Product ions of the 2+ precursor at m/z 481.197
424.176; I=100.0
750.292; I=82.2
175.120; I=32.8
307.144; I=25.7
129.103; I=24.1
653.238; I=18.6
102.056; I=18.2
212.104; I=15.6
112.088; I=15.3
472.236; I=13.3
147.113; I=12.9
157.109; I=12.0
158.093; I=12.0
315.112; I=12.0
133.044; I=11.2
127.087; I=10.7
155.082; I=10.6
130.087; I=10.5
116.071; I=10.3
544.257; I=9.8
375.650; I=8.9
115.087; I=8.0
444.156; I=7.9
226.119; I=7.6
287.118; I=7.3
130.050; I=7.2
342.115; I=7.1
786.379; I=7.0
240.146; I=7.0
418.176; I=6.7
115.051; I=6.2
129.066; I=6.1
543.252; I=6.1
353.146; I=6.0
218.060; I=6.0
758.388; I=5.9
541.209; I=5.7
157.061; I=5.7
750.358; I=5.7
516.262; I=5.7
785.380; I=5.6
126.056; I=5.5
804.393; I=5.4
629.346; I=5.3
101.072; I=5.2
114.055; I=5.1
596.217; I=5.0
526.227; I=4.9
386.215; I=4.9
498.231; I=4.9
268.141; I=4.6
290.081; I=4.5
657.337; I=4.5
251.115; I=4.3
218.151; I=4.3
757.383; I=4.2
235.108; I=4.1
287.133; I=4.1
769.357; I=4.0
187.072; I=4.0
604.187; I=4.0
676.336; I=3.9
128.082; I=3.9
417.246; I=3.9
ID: GGPPGC[Carbamidomethyl]EC[Carbamidomethyl]K
Confidence in the match: very high
PTMs: carbamidomethylation on C6 and carbamidomethylation on C8; Molecular formula: C37H60N12O14S2; Calculated mass: 960.3793 Da; Backbone bonds with an ion: 6 of 8; Protein match: Bm6937 (Bm6937, A0A0J9YBU0); Position in protein: 167-175; Organism: Brugia malayi; Neutral mass: 960.379 Da
Ion assignments: 147.11 y1; 307.14 y2; 596.22 y4; 653.24 y5; 750.29 y6; 375.65 y6++; 424.18 y7++; 115.05 b2; 212.10 b3; 129.10 y1-H2O; 130.09 y1-NH3; 418.18 y3-H2O; 127.09 int GP-CO; 155.08 int GP; 218.06 int GC[Carbamidomethyl]; 290.08 int C[Carbamidomethyl]E; 315.11 int PGC[Carbamidomethyl]; 444.16 int PGC[Carbamidomethyl]E; 541.21 int PPGC[Carbamidomethyl]E; 604.19 int PGC[Carbamidomethyl]EC[Carbamidomethyl]; 102.06 imm(E); 133.04 imm(C(cam))

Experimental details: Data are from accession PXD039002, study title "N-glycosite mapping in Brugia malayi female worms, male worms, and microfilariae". The sample comes from Brugia malayi. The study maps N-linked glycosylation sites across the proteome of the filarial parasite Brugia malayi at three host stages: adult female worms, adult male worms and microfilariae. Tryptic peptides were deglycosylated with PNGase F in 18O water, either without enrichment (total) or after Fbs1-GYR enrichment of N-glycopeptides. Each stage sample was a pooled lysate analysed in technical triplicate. Experimental condition: material: whole worms; time: adult male; treatment: PNGase F deglycosylation in 18O water; extract: total tryptic peptides (no enrichment). Digestion enzyme: trypsin. Source instrument: Q Exactive.